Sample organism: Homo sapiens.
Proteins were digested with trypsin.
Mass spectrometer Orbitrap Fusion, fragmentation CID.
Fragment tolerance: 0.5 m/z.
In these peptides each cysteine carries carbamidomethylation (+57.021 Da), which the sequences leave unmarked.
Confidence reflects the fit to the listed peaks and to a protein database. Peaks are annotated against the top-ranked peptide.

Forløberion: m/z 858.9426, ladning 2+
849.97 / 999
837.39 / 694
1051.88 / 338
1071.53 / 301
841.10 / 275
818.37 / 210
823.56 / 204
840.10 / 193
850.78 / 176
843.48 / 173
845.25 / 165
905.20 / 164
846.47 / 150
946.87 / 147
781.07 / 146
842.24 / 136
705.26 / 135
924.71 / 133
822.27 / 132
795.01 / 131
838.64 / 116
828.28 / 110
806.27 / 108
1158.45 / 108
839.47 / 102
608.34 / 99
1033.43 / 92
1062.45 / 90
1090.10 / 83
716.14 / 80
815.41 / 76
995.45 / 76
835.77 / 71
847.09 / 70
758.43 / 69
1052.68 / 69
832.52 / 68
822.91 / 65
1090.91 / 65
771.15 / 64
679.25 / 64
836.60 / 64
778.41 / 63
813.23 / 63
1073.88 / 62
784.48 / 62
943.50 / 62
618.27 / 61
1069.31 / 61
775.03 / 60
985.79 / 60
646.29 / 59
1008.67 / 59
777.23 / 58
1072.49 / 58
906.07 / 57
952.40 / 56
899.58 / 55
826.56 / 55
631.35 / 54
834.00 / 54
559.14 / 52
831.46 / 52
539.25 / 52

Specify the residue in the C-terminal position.
Lysine, i.e. K.

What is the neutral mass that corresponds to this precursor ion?
First m/z − 1.00728, then × 2: 1715.871 Da.

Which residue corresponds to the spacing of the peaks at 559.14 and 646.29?
Gap 87.15: serine (S), residue mass 87.03.

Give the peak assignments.
y5+ = 631.35 | y7+ +TL = 845.25 | y9+ +PE = 1071.53 | y10+ +S = 1158.45 | y11++ +G = 608.34 | y13++ +SE = 716.14 | y14++ +E = 781.07 | b5+ = 559.14 | b6+ +S = 646.29 | y7-NH3+ = 828.28 | a6+ = 618.27 | precursor-H2O++ = 849.97 | y9+ isotope = 1072.49

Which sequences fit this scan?
(carb)-LESEGSPETLTNLRK
Conf.: good, 90%